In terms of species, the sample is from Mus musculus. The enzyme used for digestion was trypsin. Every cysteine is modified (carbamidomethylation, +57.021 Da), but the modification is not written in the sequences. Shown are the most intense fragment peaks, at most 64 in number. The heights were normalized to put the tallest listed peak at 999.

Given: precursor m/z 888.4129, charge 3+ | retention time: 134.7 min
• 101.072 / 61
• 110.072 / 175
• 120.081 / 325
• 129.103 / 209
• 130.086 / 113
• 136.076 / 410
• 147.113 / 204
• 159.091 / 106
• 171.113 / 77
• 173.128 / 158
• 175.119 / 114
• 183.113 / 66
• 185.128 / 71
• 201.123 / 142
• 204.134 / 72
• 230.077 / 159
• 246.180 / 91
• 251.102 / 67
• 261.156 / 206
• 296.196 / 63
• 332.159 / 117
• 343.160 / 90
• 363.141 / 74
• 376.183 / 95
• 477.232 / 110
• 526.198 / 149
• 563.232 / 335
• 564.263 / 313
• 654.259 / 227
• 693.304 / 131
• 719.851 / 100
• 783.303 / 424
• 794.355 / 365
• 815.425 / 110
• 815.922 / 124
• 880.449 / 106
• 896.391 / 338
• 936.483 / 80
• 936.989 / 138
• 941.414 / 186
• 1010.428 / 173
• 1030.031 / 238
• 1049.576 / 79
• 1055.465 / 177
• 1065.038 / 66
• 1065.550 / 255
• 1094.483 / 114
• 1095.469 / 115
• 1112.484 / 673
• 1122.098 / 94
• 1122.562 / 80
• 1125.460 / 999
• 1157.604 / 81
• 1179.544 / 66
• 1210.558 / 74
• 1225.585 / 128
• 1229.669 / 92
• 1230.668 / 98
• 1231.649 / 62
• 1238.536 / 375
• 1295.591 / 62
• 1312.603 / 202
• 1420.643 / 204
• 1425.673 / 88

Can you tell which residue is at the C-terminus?
Lysine (K)

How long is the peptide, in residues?
Length: 24 residues.

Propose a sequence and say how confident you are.
1. [-17.0265]-QNHYQELNDILSLGNFTESTDGGK | very high

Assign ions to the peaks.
{"101.07": "imm. Q", "110.07": "imm. H", "120.08": "imm. F", "129.10": "y1-H2O", "130.09": "y1-NH3", "136.08": "imm. Y", "147.11": "y1", "171.11": "int. LG", "173.13": "int. LS-CO", "183.11": "int. LS-H2O", "201.12": "int. LS", "204.13": "y2", "230.08": "int. ND", "261.16": "y3", "343.16": "int. LND", "363.14": "b3", "376.18": "y4", "477.23": "y5", "526.20": "b4", "563.23": "b9++", "564.26": "y6", "654.26": "b5", "693.30": "y7", "783.30": "b6", "794.36": "y8", "896.39": "b7", "941.41": "y9", "1010.43": "b8", "1055.47": "y10", "1094.48": "y11-H2O", "1095.47": "y11-NH3", "1112.48": "y11", "1125.46": "b9", "1210.56": "y22-H2O++", "1225.59": "y12", "1238.54": "b10", "1295.59": "y13-NH3", "1312.60": "y13", "1420.64": "b12-H2O", "1425.67": "y14"}